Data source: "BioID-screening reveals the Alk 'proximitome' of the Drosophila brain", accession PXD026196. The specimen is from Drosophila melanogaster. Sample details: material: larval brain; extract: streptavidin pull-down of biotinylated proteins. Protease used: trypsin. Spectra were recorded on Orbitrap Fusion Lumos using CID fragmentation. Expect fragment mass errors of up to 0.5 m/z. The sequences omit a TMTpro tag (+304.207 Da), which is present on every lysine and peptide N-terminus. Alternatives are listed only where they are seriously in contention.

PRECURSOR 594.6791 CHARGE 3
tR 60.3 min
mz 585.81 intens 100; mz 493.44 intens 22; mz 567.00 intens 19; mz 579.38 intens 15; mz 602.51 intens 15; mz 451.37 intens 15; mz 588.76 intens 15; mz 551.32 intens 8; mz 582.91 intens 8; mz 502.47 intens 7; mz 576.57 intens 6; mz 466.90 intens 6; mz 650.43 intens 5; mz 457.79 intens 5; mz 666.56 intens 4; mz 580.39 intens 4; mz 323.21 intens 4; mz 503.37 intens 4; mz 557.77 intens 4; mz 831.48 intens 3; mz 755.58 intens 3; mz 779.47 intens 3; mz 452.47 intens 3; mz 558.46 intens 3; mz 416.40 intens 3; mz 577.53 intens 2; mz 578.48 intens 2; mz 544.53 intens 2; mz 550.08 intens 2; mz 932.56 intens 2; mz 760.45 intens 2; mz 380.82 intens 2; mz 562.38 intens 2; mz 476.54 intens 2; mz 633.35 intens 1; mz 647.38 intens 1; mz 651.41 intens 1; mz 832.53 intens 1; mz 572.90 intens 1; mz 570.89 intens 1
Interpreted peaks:
b6++	416.40
y1	451.37
y1 isotope	452.47
b7-H2O++	457.79
b7++	466.90
b8-H2O++	493.44
b8++	502.47
b9++	567.00
y2	579.38
y2 isotope	580.39
parent-H2O+++	588.76
b10++	602.51
y3	650.43
y3 isotope	651.41
y4	779.47
b6	831.48
b6 isotope	832.53
b7	932.56
Best candidate: EAAALATAEAQK - very high, 99%
Calculated mass: 1781.0180 Da
Error: -1.4 ppm
Precursor neutral mass: 1781.015 Da